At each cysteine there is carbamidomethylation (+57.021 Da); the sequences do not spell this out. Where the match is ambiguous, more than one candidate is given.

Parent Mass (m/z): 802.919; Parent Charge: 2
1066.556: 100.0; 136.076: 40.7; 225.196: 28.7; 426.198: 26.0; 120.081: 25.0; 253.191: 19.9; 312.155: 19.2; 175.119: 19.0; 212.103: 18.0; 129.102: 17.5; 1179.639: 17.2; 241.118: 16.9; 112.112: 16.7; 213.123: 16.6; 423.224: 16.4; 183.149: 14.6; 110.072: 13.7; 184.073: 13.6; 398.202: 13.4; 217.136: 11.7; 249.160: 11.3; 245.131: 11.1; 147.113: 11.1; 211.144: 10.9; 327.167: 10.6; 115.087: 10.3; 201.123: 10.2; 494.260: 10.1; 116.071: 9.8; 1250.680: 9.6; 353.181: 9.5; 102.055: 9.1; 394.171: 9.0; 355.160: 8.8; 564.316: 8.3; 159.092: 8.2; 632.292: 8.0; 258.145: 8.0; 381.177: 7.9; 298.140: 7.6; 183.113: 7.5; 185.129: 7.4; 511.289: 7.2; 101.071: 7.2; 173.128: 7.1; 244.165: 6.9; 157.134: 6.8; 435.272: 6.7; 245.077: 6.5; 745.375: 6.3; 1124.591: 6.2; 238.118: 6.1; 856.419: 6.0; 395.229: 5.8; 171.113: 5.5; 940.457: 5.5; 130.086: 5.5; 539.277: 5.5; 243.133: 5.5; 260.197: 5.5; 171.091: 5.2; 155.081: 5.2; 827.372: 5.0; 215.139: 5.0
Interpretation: GGPE[+14.0157]ALPIYEELFR
Reliability: 90%
Could also be: -
Chemical formula: C75H113N17O22
Monoisotopic mass: 1603.8246 Da
Intensity explained: 46%
Measured neutral mass: 1603.823 Da
Residues the ladder does not order: G1-P3, P7-I8, Y9-E10, L12-F13
Fragment ions: {"y(8)": 1066.556, "immonium Y": 136.076, "b(5)": 426.198, "immonium F": 120.081, "int PE[+14.0157]A": 312.155, "y(1)": 175.119, "b(3)": 212.103, "y(9)": 1179.639, "a(5)": 398.202, "a(4)": 327.167, "y(10)": 1250.680, "immonium E": 102.055, "b(4)": 355.160, "y(4)": 564.316, "int PIYEE": 632.292, "int GPE[+14.0157]": 298.140, "a(6)": 511.289, "y(3)": 435.272, "int PIYEEL": 745.375, "y(6)": 856.419, "b(6)": 539.277}

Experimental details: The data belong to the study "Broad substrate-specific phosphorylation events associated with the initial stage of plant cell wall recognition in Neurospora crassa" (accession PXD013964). The sample is from Neurospora crassa. Sample details: strain: FGSC 2489; genotype: wild type; medium: Vogel's salts, pre-grown on 2% sucrose; treatment: glucomannodextrins; dose: 2 mM; time: 2 minute. Peptides were produced with trypsin as the protease. The data come from Q Exactive.